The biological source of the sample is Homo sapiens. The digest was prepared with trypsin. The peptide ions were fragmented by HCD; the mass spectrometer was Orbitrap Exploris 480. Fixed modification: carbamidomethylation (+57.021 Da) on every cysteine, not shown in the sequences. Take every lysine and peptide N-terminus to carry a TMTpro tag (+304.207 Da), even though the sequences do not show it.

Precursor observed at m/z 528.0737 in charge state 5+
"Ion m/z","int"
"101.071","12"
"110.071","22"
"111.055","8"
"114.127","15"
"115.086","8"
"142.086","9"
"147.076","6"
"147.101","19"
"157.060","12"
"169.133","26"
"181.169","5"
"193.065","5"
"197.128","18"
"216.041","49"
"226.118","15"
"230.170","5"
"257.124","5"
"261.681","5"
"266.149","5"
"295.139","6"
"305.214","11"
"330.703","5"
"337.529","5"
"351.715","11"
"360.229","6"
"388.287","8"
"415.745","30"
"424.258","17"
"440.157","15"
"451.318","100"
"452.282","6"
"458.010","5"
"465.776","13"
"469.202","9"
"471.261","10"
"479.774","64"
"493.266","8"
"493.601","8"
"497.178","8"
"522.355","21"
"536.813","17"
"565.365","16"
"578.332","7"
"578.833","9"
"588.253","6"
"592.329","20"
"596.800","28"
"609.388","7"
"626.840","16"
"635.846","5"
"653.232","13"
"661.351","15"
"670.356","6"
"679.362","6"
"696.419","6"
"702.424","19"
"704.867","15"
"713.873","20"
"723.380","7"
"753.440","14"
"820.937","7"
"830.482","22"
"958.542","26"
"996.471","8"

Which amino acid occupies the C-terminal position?
It is lysine (K).

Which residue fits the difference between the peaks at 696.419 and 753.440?
Taking the difference yields 57.021, in agreement with glycine (G), residue mass 57.021.

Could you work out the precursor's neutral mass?
M = (m/z − 1.00728) × 5 = 2635.332 Da.

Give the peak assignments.
451.318 [y1], 522.355 [y2], 261.681 [y2²⁺], 609.388 [y3], 696.419 [y4], 753.440 [y5], 996.471 [y6], 596.800 [y8²⁺], 452.282 [b1], 565.365 [b2], 702.424 [b3], 351.715 [b3²⁺], 830.482 [b4], 415.745 [b4²⁺], 958.542 [b5], 479.774 [b5²⁺], 592.329 [b7²⁺], 635.846 [b8²⁺], 679.362 [b9²⁺], 820.937 [b12²⁺], 471.261 [b5-NH3²⁺], 626.840 [b8-H2O²⁺], 670.356 [b9-H2O²⁺], 713.873 [b10-H2O²⁺], 169.133 [int. PV-CO], 197.128 [int. PV], 226.118 [int. QP], 257.124 [int. QQ], 440.157 [int. PVY[Phospho]], 497.178 [int. PVY[Phospho]G], 101.071 [imm. Q], 110.071 [imm. H], 216.041 [imm. Y(ph)], 305.214 [tag ion]

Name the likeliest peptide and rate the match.
FIHQQPQSSSPVY[Phospho]GSSAK - 0.98